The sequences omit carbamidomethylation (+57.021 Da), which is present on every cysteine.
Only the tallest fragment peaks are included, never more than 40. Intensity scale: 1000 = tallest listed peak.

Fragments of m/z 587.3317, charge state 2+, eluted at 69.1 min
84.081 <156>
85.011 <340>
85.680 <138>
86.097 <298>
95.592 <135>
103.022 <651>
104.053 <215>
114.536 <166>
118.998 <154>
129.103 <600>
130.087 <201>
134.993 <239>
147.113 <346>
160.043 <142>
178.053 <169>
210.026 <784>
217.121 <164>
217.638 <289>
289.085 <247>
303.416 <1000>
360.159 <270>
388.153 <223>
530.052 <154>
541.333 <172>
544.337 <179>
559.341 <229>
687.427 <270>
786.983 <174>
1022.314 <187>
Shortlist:
1. (+42.01)-MDVVKAVLEK (prob. 99%)
Modified residues: acetylation on the N-terminus; Elemental formula: C52H92N12O16S; Theoretical neutral mass: 1172.6475 Da; Error: +1.1 ppm; Explained intensity: 36%; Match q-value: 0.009; Source protein: Ribosome biogenesis regulatory protein (Dvir\GJ12069, B4LH49); Location: 1-10; Protein's organism: Drosophila virilis; Residues the ladder does not order: M1-D2, V4-K5, A6-E9
Explained peaks: [(129.10, "y1-H2O"), (147.11, "y1"), (86.10, "immonium L/I"), (360.16, "a3"), (289.09, "b2"), (559.34, "y5"), (388.15, "b3"), (104.05, "immonium M"), (130.09, "y1-NH3"), (541.33, "y5-H2O"), (84.08, "immonium K-NH3")]

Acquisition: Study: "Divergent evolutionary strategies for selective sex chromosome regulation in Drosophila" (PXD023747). Taxon: Drosophila virilis. Sample details: treatment: FLAG pull-down of MSL2vir-FLAG; extract: anti-FLAG affinity purification, on-bead tryptic digest. Proteins were proteolysed with trypsin. Acquisition details: instrument Q Exactive HF, fragmentation HCD.